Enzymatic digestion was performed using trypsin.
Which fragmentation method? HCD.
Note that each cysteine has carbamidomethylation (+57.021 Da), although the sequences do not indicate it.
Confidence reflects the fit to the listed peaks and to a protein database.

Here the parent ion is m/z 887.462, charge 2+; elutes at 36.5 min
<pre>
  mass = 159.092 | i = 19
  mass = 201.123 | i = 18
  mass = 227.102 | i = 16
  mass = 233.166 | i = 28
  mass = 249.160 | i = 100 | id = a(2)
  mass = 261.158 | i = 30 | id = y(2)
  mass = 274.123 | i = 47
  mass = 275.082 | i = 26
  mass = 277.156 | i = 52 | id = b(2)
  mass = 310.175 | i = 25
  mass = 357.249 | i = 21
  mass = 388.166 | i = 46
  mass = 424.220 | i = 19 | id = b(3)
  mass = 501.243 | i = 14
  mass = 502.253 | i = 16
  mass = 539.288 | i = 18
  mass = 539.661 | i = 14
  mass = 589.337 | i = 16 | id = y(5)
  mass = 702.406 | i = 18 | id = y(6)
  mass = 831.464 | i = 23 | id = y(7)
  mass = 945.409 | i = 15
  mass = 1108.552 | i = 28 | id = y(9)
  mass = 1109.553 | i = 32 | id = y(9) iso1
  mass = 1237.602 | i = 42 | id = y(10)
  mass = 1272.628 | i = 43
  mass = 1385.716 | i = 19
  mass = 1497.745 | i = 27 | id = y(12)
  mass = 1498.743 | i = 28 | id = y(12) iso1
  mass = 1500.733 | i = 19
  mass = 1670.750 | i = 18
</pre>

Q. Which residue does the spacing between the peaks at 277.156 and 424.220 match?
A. The spacing of 147.064 matches phenylalanine (F), whose residue mass is 147.068.

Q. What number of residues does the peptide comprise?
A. Residues: 14.

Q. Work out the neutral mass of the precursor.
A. 1772.909 Da, from (m/z − 1.00728) × 2.

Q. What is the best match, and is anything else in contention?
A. YIFLENYELTNINK (99%)

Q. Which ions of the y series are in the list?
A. y2, y5, y6, y7, y9, y10 and y12.